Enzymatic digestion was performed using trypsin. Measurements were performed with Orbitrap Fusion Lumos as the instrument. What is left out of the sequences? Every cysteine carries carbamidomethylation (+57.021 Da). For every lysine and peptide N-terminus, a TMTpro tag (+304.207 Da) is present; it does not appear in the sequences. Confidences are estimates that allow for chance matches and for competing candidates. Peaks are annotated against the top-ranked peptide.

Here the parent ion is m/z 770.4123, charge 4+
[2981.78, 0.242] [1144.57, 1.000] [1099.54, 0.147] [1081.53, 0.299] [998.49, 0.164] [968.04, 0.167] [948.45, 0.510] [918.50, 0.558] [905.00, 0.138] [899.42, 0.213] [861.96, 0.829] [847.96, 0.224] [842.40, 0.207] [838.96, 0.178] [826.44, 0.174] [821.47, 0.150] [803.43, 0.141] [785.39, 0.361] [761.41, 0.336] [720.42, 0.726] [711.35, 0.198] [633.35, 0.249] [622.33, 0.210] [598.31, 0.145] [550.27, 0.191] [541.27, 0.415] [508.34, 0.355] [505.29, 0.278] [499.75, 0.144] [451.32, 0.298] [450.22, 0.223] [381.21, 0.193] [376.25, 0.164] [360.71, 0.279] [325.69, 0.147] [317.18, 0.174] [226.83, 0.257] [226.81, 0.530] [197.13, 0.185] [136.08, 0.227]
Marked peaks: 622.33 = y5 | 785.39 = y6 +Y | 948.45 = y7 +Y | 1144.57 = y9 +PV | 376.25 = b1 +A | 505.29 = b2 +E | 633.35 = b3 +Q | 761.41 = b4 +Q | 826.44 = b9++ | 861.96 = b10++ +A | 918.50 = b11++ +I | 968.04 = b12++ +V | 197.13 = internal VP | 136.08 = immonium Y
Proposed peptides:
1) AEQQLDKDS(fo)AIVPVYYYVNAR (very likely)
Mods: formylation on S9
Chemical formula: C127[13C]14H218N30[15N]4O42
Calculated monoisotopic mass: 3077.6319 Da
Error: -3.8 ppm
Explained intensity: 45%
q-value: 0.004
Precursor neutral mass: 3077.620 Da